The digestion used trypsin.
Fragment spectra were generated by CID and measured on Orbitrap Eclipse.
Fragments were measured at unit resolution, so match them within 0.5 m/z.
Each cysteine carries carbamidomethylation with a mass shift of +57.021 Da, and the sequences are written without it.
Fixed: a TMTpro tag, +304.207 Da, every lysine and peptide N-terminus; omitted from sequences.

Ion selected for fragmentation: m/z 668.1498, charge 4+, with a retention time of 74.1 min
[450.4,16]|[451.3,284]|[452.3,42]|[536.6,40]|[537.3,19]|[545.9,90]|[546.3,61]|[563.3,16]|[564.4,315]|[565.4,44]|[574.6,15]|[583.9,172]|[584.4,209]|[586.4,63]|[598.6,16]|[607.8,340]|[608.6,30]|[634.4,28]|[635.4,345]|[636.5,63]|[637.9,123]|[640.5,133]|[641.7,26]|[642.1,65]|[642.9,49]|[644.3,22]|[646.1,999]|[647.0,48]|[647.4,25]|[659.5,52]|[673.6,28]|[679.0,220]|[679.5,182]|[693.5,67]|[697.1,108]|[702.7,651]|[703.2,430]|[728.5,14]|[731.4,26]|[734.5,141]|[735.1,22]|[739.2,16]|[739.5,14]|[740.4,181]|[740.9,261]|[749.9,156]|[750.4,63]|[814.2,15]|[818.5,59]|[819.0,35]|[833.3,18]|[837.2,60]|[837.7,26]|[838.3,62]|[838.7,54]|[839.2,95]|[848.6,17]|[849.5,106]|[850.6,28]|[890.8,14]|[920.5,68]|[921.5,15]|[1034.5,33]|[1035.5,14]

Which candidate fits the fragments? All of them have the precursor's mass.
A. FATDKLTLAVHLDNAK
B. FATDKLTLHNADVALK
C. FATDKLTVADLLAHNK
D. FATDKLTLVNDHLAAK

Option B, FATDKLTLHNADVALK. Matching the b and y ions to the spectrum gives 12 for A, 21 for B, 11 for C and 10 for D.

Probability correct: 99%
Peak annotations:
y1	451.3
y2	564.4
y3	635.4
y4	734.5
y5	849.5
y6	920.5
y7	1034.5
b9(2+)	818.5
b10(3+)	584.4
b11(3+)	607.8
b12(3+)	646.1
b13(3+)	679.0
b14(3+)	702.7
y15(3+) or b15(3+)	740.4
y11(2+) or b8(2+)	749.9
y2 iso1	565.4
y3 iso1	636.5
y5 iso1	850.6
y6 iso1	921.5
y7 iso1	1035.5